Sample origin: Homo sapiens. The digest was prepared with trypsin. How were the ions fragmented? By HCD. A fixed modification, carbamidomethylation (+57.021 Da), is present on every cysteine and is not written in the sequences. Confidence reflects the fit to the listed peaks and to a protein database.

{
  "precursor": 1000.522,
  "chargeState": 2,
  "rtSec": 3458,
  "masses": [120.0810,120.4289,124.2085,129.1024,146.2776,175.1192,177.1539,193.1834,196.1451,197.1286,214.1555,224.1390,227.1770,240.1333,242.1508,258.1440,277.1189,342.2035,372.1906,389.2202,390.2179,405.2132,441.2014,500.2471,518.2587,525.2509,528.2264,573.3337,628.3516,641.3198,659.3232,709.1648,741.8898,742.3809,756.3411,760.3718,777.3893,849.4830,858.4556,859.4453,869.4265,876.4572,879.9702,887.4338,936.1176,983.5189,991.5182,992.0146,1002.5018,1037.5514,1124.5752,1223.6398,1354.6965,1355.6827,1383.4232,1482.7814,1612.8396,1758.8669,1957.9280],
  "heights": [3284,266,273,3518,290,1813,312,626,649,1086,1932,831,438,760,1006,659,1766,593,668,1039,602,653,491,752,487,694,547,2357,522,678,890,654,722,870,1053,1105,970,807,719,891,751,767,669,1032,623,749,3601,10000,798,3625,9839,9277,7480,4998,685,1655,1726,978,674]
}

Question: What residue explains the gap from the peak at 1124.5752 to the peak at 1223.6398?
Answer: A residue mass of 99.0684, that of valine (V), matches the observed gap of 99.0646.

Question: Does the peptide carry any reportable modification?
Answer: No, none.

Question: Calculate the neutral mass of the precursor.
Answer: A neutral mass of 1999.029 Da follows from (m/z − 1.00728) × 2.

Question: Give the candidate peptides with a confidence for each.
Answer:
  QLFEKMVSGMYLGELVR (confidence 99%)

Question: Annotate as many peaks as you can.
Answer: 992.0146 -> precursor-NH3++, 1124.5752 -> y10, 1223.6398 -> y11, 1354.6965 -> y12, 1037.5514 -> y9, 991.5182 -> precursor-H2O++, 120.0810 -> Imm-F, 573.3337 -> y5, 214.1555 -> a2, 175.1192 -> y1, 277.1189 -> internal FE, 1482.7814 -> y13, 760.3718 -> b6-NH3, 389.2202 -> b3, 242.1508 -> b2, 1758.8669 -> y15, 777.3893 -> b6, 859.4453 -> b7-NH3, 224.1390 -> b2-H2O, 849.4830 -> y7, 1002.5018 -> b9-H2O, 876.4572 -> b7, 240.1333 -> internal EK-H2O, 500.2471 -> b4-H2O, 741.8898 -> y13++, 858.4556 -> b7-H2O, 372.1906 -> b3-NH3, 258.1440 -> internal EK, 405.2132 -> internal FEK, 342.2035 -> internal ELV, 628.3516 -> b5-H2O, 518.2587 -> b4

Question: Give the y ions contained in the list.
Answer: y1, y5, y7, y9, y10, y11, y12, y13 and y15.